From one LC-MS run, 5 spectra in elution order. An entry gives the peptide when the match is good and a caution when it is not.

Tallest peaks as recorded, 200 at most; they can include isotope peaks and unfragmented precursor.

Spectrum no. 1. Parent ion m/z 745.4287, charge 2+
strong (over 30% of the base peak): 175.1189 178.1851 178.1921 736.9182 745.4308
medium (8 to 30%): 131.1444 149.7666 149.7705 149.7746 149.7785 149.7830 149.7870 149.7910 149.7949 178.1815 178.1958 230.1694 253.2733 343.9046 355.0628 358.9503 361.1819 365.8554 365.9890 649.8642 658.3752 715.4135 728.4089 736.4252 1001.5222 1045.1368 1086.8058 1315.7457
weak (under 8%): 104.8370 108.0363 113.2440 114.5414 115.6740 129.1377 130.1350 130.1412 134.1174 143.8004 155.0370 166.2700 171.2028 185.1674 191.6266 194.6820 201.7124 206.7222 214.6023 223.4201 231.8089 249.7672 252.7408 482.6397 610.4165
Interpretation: not identified
Measured neutral mass: 1488.843 Da

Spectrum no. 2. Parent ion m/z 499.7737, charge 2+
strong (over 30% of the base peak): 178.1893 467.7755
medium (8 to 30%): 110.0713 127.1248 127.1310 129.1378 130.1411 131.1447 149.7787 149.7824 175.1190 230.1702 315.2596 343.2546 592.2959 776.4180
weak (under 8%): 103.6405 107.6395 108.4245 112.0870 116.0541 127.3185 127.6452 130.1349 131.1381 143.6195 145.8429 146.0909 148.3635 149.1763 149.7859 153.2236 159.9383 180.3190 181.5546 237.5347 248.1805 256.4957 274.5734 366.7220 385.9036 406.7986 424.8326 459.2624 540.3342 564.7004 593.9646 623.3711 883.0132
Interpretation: unknown
Measured neutral mass: 997.533 Da

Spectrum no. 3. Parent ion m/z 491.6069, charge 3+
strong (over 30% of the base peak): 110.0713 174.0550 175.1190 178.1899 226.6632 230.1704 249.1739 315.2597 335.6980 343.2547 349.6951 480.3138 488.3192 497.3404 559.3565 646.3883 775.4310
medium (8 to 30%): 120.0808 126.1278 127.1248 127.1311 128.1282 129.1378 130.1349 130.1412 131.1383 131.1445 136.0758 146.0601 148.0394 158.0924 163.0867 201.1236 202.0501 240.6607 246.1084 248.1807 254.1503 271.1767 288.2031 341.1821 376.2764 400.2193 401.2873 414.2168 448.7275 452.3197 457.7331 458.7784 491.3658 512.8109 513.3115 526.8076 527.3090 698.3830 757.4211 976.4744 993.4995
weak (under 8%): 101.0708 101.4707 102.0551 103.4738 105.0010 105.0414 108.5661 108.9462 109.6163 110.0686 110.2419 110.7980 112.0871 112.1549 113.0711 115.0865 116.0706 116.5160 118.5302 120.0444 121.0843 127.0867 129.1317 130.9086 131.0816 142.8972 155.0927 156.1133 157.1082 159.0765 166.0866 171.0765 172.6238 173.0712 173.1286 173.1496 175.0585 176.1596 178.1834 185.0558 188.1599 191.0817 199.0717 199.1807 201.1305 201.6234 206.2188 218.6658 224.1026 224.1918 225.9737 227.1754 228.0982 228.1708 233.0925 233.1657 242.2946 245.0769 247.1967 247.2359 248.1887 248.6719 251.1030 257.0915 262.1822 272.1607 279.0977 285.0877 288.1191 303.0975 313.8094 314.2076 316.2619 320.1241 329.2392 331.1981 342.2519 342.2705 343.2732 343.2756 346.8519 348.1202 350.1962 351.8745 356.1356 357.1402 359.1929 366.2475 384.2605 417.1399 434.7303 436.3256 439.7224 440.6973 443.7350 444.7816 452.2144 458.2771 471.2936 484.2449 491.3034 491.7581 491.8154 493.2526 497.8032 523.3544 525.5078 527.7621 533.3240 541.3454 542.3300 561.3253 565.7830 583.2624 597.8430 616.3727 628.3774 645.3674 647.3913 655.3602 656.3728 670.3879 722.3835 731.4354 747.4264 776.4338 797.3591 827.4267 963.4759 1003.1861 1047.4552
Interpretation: no peptide assigned
Measured neutral mass: 1471.799 Da

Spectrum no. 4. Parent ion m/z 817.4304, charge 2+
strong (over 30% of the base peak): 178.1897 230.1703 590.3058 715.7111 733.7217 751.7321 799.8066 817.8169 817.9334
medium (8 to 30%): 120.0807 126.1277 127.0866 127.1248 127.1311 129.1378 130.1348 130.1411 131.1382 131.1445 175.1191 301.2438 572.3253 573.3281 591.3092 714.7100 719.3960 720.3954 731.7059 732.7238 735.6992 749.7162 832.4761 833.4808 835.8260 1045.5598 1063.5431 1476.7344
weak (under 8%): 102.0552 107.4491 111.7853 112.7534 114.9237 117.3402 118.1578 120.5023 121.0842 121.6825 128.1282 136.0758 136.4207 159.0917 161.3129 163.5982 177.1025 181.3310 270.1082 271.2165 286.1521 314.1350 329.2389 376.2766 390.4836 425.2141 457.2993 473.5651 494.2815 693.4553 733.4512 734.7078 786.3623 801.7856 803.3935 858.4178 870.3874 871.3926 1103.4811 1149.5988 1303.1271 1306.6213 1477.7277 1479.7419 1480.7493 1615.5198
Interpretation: [TMT6plex]-VQDFIPDTWQR
Est. probability: 80%
Measured neutral mass: 1632.846 Da
What each peak is:
* 120.0807 = immonium F
* 121.0842 = immonium F iso1
* 126.1277 = tag reporter
* 127.1248 = tag reporter
* 127.1311 = tag reporter
* 128.1282 = tag reporter
* 129.1378 = tag reporter
* 130.1348 = tag reporter
* 130.1411 = tag reporter
* 131.1382 = tag reporter
* 131.1445 = tag reporter
* 159.0917 = immonium W
* 175.1191 = y1+
* 230.1703 = tag ion
* 286.1521 = y2-NH3+
* 301.2438 = a1+
* 329.2389 = b1+
* 457.2993 = b2+
* 572.3253 = b3+
* 573.3281 = b3+ iso1
* 590.3058 = y4+
* 591.3092 = y4+ iso1
* 719.3960 = b4+
* 720.3954 = b4+ iso1
* 832.4761 = b5+

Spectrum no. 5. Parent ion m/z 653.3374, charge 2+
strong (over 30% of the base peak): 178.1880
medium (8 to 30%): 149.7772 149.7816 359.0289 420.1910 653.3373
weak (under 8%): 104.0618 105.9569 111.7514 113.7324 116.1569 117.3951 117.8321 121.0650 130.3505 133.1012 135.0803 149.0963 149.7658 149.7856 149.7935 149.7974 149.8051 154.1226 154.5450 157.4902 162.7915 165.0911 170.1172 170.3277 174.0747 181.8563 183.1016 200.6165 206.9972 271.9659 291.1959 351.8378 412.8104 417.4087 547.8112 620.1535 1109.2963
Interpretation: no confident match
Measured neutral mass: 1304.660 Da

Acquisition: Sample species: Homo sapiens. Protease for the digest: trypsin. Measured on Q Exactive (HCD).